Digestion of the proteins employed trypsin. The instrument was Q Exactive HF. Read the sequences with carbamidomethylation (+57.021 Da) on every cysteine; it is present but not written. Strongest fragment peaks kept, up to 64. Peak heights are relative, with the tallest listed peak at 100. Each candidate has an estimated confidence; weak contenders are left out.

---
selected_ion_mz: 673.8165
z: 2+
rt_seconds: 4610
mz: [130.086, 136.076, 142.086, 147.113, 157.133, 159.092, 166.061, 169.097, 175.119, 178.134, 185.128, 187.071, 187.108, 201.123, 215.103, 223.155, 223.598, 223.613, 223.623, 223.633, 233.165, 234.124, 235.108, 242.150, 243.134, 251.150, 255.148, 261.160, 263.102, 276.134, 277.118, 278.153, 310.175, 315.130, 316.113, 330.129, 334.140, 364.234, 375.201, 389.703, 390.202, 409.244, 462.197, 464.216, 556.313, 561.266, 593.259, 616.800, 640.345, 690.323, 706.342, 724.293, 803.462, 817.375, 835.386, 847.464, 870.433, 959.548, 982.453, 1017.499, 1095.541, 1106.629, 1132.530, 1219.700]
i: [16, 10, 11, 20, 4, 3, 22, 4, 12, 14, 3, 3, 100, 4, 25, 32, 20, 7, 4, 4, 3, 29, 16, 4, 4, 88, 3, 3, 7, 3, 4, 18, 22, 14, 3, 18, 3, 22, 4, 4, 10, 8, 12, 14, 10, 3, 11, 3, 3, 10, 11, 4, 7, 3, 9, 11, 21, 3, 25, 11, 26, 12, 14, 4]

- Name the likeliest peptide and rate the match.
  1. DVDFGEQFVYK, 99%

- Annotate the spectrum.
  130.086 is y1-NH3 | 136.076 is imm. Y | 147.113 is y1 | 187.108 is a2 | 215.103 is b2 | 310.175 is y2 | 315.130 is internal GEQ | 330.129 is b3 | 334.140 is internal FGE | 375.201 is internal QFV | 409.244 is y3 | 462.197 is internal FGEQ | 556.313 is y4 | 870.433 is y7 | 1017.499 is y8 | 1132.530 is y9
Another precursor seems to contribute: LHLFELEGEMK/2 at m/z 673.35, with 251.150 is b2 | 278.153 is y2 | 364.234 is b3 | 464.216 is y4 | 593.259 is y5 | 640.345 is b5 | 706.342 is y6 | 835.386 is y7 | 982.453 is y8 | 1095.541 is y9